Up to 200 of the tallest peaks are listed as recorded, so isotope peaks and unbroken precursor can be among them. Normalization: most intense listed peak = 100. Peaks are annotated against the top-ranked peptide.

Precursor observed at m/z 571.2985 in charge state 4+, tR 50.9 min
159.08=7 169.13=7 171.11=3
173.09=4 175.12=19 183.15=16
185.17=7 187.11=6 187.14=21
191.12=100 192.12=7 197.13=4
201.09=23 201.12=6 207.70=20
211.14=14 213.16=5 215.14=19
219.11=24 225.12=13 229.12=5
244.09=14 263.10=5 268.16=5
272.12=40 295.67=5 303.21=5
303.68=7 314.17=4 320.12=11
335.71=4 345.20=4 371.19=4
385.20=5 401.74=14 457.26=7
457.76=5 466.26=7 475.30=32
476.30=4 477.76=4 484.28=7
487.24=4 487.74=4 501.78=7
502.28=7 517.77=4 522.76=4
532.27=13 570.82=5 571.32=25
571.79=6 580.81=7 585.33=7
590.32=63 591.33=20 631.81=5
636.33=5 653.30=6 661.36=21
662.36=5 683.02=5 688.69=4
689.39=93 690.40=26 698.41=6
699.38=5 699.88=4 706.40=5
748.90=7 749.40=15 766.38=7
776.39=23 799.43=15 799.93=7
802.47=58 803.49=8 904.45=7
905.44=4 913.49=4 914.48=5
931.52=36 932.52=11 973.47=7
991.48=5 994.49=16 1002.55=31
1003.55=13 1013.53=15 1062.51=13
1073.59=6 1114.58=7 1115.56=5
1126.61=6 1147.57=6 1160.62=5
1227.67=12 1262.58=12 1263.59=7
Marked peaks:
191.12 → a2
689.39 → y6
590.32 → y5
802.47 → y7
272.12 → int. AAE
931.52 → y8
475.30 → y4
1002.55 → y9
690.40 → y6 M+1
219.11 → b2
201.09 → int. AE
591.33 → y5 M+1
175.12 → y1
994.49 → b8
244.09 → int. DQ
401.74 → y7^2+
1003.55 → y9 M+1
932.52 → y8 M+1
466.26 → y8^2+
192.12 → a2 M+1
159.08 → int. SA
502.28 → y9^2+ M+1
904.45 → b16^2+
501.78 → y9^2+
457.26 → y8-H2O^2+
580.81 → y11^2+
766.38 → b6
185.17 → int. IV-CO
653.30 → b5
1073.59 → y10
201.12 → int. ID-CO
213.16 → int. IV
914.48 → y8-NH3
229.12 → int. ID
268.16 → y7^3+
1160.62 → y11
385.20 → int. AAEI
636.33 → y12-NH3^2+
263.10 → int. FD
631.81 → b11-H2O^2+
295.67 → y5^2+
303.21 → y2
913.49 → y8-H2O
688.69 → y18^3+
476.30 → y4 M+1
173.09 → int. TA
314.17 → int. AEI
345.20 → y6^2+
Top candidate: AFDYRLIDQSAAEIVDTAKR
Confidence: near certain
Mods: none
Theoretical neutral mass: 2281.1703 Da
Precursor mass error: -2.3 ppm
Explained intensity: 63%
Backbone bonds with an ion: 14 of 19
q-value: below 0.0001
Source protein: Small ribosomal subunit protein uS10 (rpsJ, A0A081V0Y7)
Precursor neutral mass: 2281.165 Da
Order not fixed by the main ion series: A1-F2, D3-R5, I7-D8, T17-A18

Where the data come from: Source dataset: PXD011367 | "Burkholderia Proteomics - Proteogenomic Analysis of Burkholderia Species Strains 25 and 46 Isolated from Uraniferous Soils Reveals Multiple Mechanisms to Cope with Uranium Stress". Sample: Burkholderia sp. H5.7(2011). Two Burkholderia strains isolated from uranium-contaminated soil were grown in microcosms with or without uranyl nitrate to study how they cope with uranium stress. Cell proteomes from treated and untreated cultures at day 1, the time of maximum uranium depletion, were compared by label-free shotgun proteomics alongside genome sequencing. The sample: strain: SRS-46; genome: SAMN08567954; material: cells; treatment: untreated (no uranium); dose: 0 µM uranium; time: 1 day; medium: 4 M medium with 0.04% yeast extract. The digesting enzyme was trypsin. The measurements were made on Q Exactive.